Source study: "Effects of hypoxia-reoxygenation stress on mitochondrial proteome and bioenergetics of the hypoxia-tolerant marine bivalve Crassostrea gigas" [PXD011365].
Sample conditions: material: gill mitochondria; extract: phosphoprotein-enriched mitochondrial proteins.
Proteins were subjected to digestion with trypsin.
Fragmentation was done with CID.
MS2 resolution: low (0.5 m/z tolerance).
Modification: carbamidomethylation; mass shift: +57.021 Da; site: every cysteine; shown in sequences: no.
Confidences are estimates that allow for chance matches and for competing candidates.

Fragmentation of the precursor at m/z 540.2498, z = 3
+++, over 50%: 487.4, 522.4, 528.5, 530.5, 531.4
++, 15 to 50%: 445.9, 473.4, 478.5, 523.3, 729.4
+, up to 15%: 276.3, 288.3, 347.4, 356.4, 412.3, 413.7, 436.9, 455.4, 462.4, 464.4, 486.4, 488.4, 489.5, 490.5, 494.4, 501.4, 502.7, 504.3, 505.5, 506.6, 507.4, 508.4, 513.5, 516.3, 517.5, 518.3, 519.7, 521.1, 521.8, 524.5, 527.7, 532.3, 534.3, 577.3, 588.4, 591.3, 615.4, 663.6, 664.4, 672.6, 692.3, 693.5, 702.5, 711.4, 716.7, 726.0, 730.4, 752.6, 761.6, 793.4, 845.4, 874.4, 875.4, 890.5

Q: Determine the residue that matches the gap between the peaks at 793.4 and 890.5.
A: The interval measures 97.1 and matches proline (P), residue mass 97.1.

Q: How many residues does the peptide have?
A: 15 amino acid residues.

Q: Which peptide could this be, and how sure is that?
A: PADKETSPTTEGEEK (0.90)

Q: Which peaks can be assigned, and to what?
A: 276.3 is y2, 412.3 is b4, 445.9 is y8++, 455.4 is b9-H2O++, 462.4 is y4, 464.4 is b9++, 489.5 is y9++, 591.3 is y5, 663.6 is b13-H2O++, 672.6 is b13++, 692.3 is y6, 726.0 is y13++, 729.4 is b7, 730.4 is b7 iso1, 761.6 is y14++, 793.4 is y7, 890.5 is y8

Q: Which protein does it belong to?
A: Uncharacterized protein (CGI_10006936, K1PUZ1), residues 2 to 16; the same sequence is also encoded elsewhere (other genes: 1).

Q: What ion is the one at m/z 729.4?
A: The ion at m/z 729.4 is b7, corresponding to the first 7 residues (PADKETS), charge 1+.